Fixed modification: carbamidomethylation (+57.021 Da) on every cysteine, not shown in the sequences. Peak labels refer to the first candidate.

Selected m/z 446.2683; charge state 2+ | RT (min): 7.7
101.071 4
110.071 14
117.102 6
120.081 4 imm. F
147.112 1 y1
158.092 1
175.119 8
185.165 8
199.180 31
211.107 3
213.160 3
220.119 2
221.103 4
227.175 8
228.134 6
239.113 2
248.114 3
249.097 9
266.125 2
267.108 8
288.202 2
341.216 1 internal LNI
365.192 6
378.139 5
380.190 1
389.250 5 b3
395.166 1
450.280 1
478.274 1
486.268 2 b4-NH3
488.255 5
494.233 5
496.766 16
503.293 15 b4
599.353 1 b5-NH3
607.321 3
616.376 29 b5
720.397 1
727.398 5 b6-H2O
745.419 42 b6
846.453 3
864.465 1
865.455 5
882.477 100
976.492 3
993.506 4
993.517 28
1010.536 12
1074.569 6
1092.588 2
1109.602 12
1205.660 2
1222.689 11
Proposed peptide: FKLNIEK
How sure: more likely than not, 75%
Other contenders: nothing close
Neutral mass: 890.522 Da

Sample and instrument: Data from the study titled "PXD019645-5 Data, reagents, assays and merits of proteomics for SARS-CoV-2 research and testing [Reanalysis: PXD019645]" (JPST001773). Deep-scale proteomes of cell line models used in SARS-CoV-2 research (Calu-3, Caco-2, ACE2-transfected A549, Vero E6) and proteome changes upon viral infection of Vero E6 cells, reanalysed here. Peptides were produced with trypsin as the protease. The experiment used Orbitrap Fusion Lumos as its mass spectrometer.